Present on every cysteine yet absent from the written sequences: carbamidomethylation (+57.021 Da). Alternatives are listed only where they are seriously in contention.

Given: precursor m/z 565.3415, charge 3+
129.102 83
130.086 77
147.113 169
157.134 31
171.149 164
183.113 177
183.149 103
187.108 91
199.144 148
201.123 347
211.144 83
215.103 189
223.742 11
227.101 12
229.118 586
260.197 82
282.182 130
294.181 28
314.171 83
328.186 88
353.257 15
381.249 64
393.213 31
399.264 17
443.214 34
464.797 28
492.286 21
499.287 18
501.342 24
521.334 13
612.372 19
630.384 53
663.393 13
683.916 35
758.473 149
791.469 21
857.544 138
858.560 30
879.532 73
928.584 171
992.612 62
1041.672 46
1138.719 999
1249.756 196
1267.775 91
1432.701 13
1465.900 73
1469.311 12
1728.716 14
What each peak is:
- y1-H2O, 129.102
- y1-NH3, 130.086
- y1, 147.113
- internal VV-CO, 171.149
- internal PL-CO, 183.149
- internal DV-CO, 187.108
- internal VV, 199.144
- a2, 201.123
- internal PL, 211.144
- internal DV, 215.103
- internal EP, 227.101
- b2, 229.118
- y2, 260.197
- internal PLA, 282.182
- internal DVV, 314.171
- b3, 328.186
- internal PLAV, 381.249
- internal DVVE, 443.214
- y8²⁺, 464.797
- internal KEQI, 499.287
- y4, 501.342
- y9²⁺, 521.334
- y5-H2O, 612.372
- y5, 630.384
- y12²⁺, 683.916
- y6, 758.473
- y7, 857.544
- y8, 928.584
- y9, 1041.672
- y10, 1138.719
- y11-H2O, 1249.756
- y11, 1267.775
- y13, 1465.900
Peptide: LDVVEPLAVKEQIIK (99%)
Mods: none | Calculated mass: 1693.0026 Da | Error: +0.1 ppm | Explained intensity: 89% | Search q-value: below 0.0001 | Protein's organism: Nitrososphaera viennensis | Measured neutral mass: 1693.003 Da

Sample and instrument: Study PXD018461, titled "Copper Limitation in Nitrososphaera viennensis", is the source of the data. Origin (species): Nitrososphaera viennensis EN76. Experimental condition: strain: EN76; material: cells; treatment: copper limitation (TETA chelator); time: 13 days; extract: TRIzol protein extract. Digested with trypsin. The spectra were recorded on Q Exactive Plus. Processing: isotope clusters collapsed and converted to charge 1; other peaks left as measured.